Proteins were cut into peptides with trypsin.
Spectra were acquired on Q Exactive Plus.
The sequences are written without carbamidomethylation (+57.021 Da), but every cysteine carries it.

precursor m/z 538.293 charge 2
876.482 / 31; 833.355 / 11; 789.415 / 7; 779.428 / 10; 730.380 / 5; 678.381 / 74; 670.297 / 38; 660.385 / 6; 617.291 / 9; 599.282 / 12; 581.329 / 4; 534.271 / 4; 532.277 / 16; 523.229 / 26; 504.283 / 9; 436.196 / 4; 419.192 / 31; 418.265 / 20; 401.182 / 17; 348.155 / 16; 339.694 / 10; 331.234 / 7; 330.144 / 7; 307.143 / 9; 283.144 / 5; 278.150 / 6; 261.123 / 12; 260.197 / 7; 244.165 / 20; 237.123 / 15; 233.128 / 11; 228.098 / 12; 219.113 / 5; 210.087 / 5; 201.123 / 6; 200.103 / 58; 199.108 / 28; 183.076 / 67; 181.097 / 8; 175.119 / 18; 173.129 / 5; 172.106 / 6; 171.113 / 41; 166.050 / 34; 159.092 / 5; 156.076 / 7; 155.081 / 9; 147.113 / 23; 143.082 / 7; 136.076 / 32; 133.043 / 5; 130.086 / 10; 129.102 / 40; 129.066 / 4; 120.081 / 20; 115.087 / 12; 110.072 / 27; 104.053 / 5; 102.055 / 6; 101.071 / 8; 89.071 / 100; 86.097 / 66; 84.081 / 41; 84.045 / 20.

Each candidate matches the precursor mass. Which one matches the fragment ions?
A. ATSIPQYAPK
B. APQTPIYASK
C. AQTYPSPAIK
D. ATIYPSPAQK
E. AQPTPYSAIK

Candidate E: AQPTPYSAIK. b and y ion matches: 2 for A, 5 for B, 5 for C, 2 for D and 10 for E.

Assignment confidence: secure
Peak labels: 147.113 = y1; 260.197 = y2; 331.234 = y3; 418.265 = y4; 581.329 = y5; 678.381 = y6; 339.694 = y6²⁺; 779.428 = y7; 876.482 = y8; 200.103 = b2; 129.102 = y1-H2O; 130.086 = y1-NH3; 183.076 = b2-NH3; 172.106 = a2; 330.144 = PYS-H2O internal; 348.155 = PYS internal; 419.192 = PYSA internal; 532.277 = PYSAI internal; 617.291 = PTPYSA internal; 84.045 = imm Q-NH3; 84.081 = imm K-NH3; 86.097 = imm L/I; 101.071 = imm Q; 136.076 = imm Y